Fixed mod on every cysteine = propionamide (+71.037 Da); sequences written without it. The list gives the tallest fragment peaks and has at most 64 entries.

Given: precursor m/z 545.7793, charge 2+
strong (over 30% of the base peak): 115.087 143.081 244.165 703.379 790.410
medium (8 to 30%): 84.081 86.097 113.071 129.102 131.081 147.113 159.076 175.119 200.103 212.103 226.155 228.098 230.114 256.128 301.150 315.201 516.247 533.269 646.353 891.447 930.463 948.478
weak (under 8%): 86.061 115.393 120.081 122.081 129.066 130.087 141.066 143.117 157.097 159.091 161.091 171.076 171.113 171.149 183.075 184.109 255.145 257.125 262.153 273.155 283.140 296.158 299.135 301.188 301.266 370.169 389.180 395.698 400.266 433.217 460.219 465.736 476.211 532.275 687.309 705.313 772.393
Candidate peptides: {"AAGTSGLW[Dioxidation]APK": 0.90}
Molecular formula: C48H75N13O16 | Theoretical neutral mass: 1089.5455 Da | Explained intensity: 84% | Bond coverage: 9 of 10 | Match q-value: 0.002 | Precursor neutral mass: 1089.544 Da | Residues the ladder does not order: none
Fragment assignments: 147.113 y1, 244.165 y2, 315.201 y3, 533.269 y4, 646.353 y5, 703.379 y6, 790.410 y7, 891.447 y8, 948.478 y9, 143.081 b2, 200.103 b3, 301.150 b4, 129.102 y1-H2O, 130.087 y1-NH3, 226.155 y2-H2O, 516.247 y4-NH3, 772.393 y7-H2O, 930.463 y9-H2O, 465.736 y9-H2O++, 283.140 b4-H2O, 370.169 b5-H2O, 115.087 a2, 273.155 a4, 129.066 int. AG, 131.081 int. GT-CO, 141.066 int. GT-H2O, 143.117 int. GL-CO, 159.076 int. GT, 171.113 int. GL, 212.103 int. AGT-H2O, 230.114 int. AGT, 389.180 int. GLW[Dioxidation], 460.219 int. GLW[Dioxidation]A, 476.211 int. SGLW[Dioxidation], 84.081 imm(K-NH3), 86.097 imm(L/I), 159.091 imm(W)

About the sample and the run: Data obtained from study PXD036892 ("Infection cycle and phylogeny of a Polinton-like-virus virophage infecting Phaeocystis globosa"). Enzyme: trypsin. Ions fragmented via HCD.